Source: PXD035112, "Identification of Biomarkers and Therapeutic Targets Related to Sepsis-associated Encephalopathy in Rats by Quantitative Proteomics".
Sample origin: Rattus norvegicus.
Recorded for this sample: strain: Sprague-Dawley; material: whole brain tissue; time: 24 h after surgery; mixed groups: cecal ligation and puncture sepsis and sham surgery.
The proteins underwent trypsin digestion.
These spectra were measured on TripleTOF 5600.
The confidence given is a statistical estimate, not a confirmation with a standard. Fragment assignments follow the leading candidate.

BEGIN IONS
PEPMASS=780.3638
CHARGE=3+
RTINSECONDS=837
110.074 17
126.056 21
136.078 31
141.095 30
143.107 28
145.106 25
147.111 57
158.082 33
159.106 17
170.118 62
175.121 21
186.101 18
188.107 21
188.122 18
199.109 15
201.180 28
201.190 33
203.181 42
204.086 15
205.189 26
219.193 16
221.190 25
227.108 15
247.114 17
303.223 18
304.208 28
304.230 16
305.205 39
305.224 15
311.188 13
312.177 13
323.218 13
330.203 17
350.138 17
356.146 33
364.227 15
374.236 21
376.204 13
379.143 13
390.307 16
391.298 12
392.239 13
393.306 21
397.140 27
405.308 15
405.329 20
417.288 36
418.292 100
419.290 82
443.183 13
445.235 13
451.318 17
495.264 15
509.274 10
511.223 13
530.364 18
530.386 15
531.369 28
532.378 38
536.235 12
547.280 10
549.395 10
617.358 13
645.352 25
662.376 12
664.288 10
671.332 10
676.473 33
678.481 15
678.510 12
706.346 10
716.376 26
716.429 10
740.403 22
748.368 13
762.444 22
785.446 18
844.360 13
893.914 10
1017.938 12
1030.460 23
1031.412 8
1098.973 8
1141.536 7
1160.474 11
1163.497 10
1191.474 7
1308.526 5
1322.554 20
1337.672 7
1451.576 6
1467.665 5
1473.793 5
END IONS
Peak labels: y1 +R at 175.121, y8 at 1030.460, y10 +YE at 1322.554, y11 +E at 1451.576, b1 +(itraq8)-S at 392.239, b4 +GGR at 662.376, b7++ +PEE at 509.274, b13++ at 893.914, y3-NH3 at 376.204, y4-NH3 at 536.235, y5-NH3 at 664.288, b4-NH3 at 645.352, imm Y at 136.078
Best candidate: (itraq8)-SGGRPEEYEGEYQC(cam)FAR (strong)
Chemical formula: C93[13C]7H147N28[15N]O34S
Monoisotopic mass: 2338.0591 Da
Intensity explained: 11%
Backbone bonds with an ion: 7 of 16
Organism: Rattus norvegicus
Neutral mass: 2338.070 Da
Residues whose order the peaks leave open: G2-R4, P5-E6, Y8-E9, G10-Q13, C14-A16